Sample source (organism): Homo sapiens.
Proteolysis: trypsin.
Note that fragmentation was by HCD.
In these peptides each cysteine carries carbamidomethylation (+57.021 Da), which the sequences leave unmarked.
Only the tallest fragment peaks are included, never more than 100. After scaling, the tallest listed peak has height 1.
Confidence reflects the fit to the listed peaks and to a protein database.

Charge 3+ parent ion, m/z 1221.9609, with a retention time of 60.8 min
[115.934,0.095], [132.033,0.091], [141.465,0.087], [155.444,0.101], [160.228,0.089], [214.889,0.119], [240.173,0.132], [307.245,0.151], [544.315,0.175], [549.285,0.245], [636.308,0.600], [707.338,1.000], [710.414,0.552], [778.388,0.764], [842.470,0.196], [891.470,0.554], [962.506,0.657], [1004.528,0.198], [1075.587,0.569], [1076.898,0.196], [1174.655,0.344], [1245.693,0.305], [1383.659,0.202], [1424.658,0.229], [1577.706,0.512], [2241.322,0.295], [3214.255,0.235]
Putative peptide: EYTAEIM[+15.9949]FESFNVPGLYIAVQAVLALAASWTSR
How sure: 90%
Alternatives: none found
Molecular formula: C169H255N39O50S; Precursor error: +7.6 ppm; Species: Homo sapiens
Ions assigned: 544.315 [internal-PGLYI] | 549.285 [y4] | 636.308 [y5] | 707.338 [b6] | 778.388 [y7] | 891.470 [y8] | 962.506 [y9] | 1075.587 [y10] | 1174.655 [y11] | 1245.693 [y12] | 1577.706 [b13]